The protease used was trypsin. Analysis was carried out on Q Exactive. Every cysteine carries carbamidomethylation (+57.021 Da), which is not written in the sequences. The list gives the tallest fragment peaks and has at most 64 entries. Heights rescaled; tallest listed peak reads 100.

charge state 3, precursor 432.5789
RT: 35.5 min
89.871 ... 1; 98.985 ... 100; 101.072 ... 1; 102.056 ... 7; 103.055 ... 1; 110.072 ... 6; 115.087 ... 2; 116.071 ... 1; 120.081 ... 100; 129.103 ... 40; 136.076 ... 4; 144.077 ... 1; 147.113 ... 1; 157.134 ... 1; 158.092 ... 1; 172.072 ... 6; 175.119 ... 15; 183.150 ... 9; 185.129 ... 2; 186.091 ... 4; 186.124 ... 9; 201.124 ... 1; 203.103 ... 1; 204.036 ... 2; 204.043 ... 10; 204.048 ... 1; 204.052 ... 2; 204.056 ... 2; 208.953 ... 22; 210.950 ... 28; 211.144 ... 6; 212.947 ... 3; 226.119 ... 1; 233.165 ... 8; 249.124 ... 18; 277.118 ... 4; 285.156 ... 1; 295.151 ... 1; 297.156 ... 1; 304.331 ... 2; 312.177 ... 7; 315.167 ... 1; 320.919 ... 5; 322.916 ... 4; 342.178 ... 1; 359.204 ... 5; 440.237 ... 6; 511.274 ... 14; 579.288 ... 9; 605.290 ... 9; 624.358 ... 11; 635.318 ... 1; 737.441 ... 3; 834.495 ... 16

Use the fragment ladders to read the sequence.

The precursor appears at m/z 432.5789 with charge 3+; its neutral mass is 1294.715 Da.

y ladder from the C-terminus, baseline water + proton = 19.018:
y1 175.119: +156.101 = R
y2 312.177: +137.058 = H
y3 440.237: +128.060 = Q
y4 511.274: +71.037 = A
y5 624.358: +113.084 = L/I
y6 737.441: +113.083 = L/I
y7 834.495: +97.054 = P
How far from the last y ion to MH+? 461.23 = an unread stretch

What the steps support is <461.23>PLLAQHR; they leave the rest open. Mass does not tell L from I, so L stands for either.

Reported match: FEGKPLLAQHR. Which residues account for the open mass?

Gap 461.23 -> FEGK (461.227)
Its calculated mass is 1294.715 Da, and the precursor gives 1294.715.

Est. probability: 99%
Fragment annotation: 120.081 = imm(F), 249.124 = a2, 834.495 = y7, 175.119 = y1, 511.274 = y4, 624.358 = y5, 102.056 = imm(E), 312.177 = y2, 440.237 = y3, 110.072 = imm(H), 277.118 = b2, 737.441 = y6, 158.092 = y1-NH3, 295.151 = y2-NH3, 101.072 = imm(Q), 297.156 = int(EGK-H2O), 315.167 = int(EGK)